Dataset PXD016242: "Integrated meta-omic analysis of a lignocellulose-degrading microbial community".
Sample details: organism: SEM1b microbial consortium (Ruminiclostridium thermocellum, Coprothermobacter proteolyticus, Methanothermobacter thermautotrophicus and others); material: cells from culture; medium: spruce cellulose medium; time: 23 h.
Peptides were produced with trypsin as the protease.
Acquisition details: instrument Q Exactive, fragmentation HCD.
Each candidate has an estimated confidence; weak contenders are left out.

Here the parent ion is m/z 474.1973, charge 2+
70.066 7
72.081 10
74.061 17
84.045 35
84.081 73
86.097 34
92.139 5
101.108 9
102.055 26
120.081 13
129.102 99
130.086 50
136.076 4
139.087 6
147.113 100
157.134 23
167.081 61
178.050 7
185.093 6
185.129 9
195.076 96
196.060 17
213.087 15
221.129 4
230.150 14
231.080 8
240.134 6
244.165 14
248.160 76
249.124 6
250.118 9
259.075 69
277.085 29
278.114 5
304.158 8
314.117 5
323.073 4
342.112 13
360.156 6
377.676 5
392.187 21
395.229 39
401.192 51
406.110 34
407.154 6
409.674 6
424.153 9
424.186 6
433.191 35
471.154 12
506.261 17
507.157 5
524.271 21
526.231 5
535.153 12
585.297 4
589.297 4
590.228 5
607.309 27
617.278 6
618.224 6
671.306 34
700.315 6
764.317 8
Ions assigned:
- y1 +K, 147.113
- y2 +T, 248.160
- y3 +F, 395.229
- y4 +E, 524.271
- y5 +M(ox), 671.306
- y6^2 +M(ox), 409.674
- b2 +EM(ox), 277.085
- y1-H2O, 129.102
- y1-NH3, 130.086
- y2-H2O, 230.150
- y4-H2O, 506.261
- y5-CH4SO, 607.309
- y6-CH4SO^2, 377.676
- b2-CH4SO, 213.087
- b2-H2O, 259.075
- b3-H2O, 406.110
- b4-H2O, 535.153
- a1, 102.055
- int M(ox)EF, 424.153
- imm(T), 74.061
- imm(E-H2O), 84.045
- imm(K-NH3), 84.081
- imm(K), 101.108
- imm(F), 120.081
First choice: EM(ox)M(ox)EFTK (near certain, 99%)
Matched intensity: 60%
Cleavages seen: 6 of 6
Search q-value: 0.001
Precursor neutral mass: 946.380 Da